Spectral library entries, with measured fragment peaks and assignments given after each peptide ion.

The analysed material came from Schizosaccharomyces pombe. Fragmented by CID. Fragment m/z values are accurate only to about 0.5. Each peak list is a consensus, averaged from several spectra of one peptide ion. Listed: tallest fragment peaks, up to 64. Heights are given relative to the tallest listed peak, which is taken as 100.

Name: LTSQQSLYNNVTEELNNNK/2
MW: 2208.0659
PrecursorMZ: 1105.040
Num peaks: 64
489.30 28 y4
558.50 19 b5
585.00 14
602.60 30 y5
645.30 11 b6
713.70 16
723.00 14
731.40 39 y6
740.50 18 b7-18
860.50 29 y7
885.50 12
886.40 11
903.50 19 b8-18
904.40 13
921.60 13 b8
944.30 17
945.70 15
961.50 100 y8
962.40 31 y8 iso1
989.60 19
998.90 26
1002.70 10
1035.40 19 b9
1039.60 16
1041.80 10
1042.90 10
1060.40 33 y9
1069.90 17
1073.40 20
1078.70 20
1087.60 83
1088.20 47
1174.60 32 y10
1196.50 10
1213.30 15
1230.50 20 b11-18
1231.60 15
1248.50 29 b11
1249.40 11 b11 iso1
1271.70 14 y11-17
1288.50 82 y11
1289.50 35 y11 iso1
1349.90 18 b12
1434.60 24 y12-17
1435.40 18 y12-17 iso1
1443.40 10
1451.80 84 y12
1452.70 36 y12 iso1
1460.80 10 b13-18
1478.80 18 b13
1548.60 9
1564.70 35 y13
1565.70 24 y13 iso1
1590.70 9 b14-17
1608.70 15
1634.80 16 y14-17
1651.80 30 y14
1652.70 42
1684.90 13
1702.70 18
1720.90 22 b15
1762.80 10 y15-17
1779.70 14 y15
1949.30 14
Match probability: 99%

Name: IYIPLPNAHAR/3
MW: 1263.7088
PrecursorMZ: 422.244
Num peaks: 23
136.10 1 imm(Y)
183.20 1
211.20 2
246.20 4 y2
249.10 10 a2
277.20 24 b2
278.10 2
330.30 4 y9(3+)
333.20 4 y6(2+)
345.20 4
365.50 3
374.50 1
390.20 15 b3
391.30 2 b3 iso1
407.40 43
410.50 2
413.20 2
438.40 100 y8(2+)
453.30 3
494.90 81 y9(2+)
576.50 6 y10(2+)
665.40 9 y6
666.40 3 y6 iso1
Match probability: 99%

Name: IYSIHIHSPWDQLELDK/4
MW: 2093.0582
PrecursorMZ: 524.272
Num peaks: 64
249.20 5 a2
262.20 4 y2
277.10 5 b2
364.30 8
375.20 15 y3
412.30 16 b10(3+)
422.20 6
430.60 7
450.80 35 b11(3+)
456.30 13
465.10 5
467.30 6
471.00 6
476.20 4 b8(2+)
479.60 5
484.00 8
486.30 24 y4-18
487.50 14
489.00 9
489.90 5
493.30 44 b12(3+)
494.10 11
498.90 4
561.40 6
568.40 5
573.30 6
574.10 9 b14(3+)
589.30 7
595.10 9
600.80 12
601.30 14
603.90 6
606.60 24
607.30 14
609.20 5
612.00 5
617.40 51 y5
618.10 26 b10(2+)
618.90 6
626.50 5
629.10 5
644.10 5
649.60 9
650.40 6
655.60 13
657.50 6
661.40 24
662.40 13
663.50 5
675.50 34 b11(2+)
676.50 5
682.90 6
684.10 20
686.30 5
711.30 4
728.50 6
730.50 14 b12-18(2+)
731.00 9
739.60 100 b12(2+)
740.40 14
745.30 9 y6
796.20 8 b13(2+)
843.50 5
860.40 9 y7
Match probability: 99%

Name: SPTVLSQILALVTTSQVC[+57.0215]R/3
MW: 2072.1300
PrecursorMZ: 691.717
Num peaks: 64
317.40 8
335.30 43 y2
336.40 7
413.30 30
418.20 13
434.30 30 y3
461.80 15
477.30 11
480.40 7 b5-18
517.20 9
562.40 100 y4 or b11(2+)
563.40 12
568.20 15 y10(2+)
575.70 13
612.10 62 b12(2+)
614.90 8
615.30 9
629.60 9
649.30 41 y5
650.30 16 y5 iso1
653.50 8 b13-18(2+)
655.70 8
660.80 8
662.60 51 b13(2+)
663.40 29
704.10 22 b14-18(2+)
714.50 13
715.20 14
733.00 18
734.30 10
747.20 39
748.50 19
750.40 64 y6
751.40 10 y6 iso1
758.30 9
762.10 8
764.10 14
793.60 10
807.40 13
808.60 8
810.80 10
815.50 10
827.20 22
834.30 15 y7-17
850.60 15
851.60 33 y7
852.60 27
861.50 26
870.10 100 b17(2+)
871.10 13
921.40 9
928.00 20
940.80 16
950.40 68 y8
992.50 14
1010.50 47 b10
1011.40 26 b10 iso1
1038.20 8
1123.40 47
1124.80 14
1195.80 9
1205.80 10
1222.50 35
1223.50 19
Match probability: 99%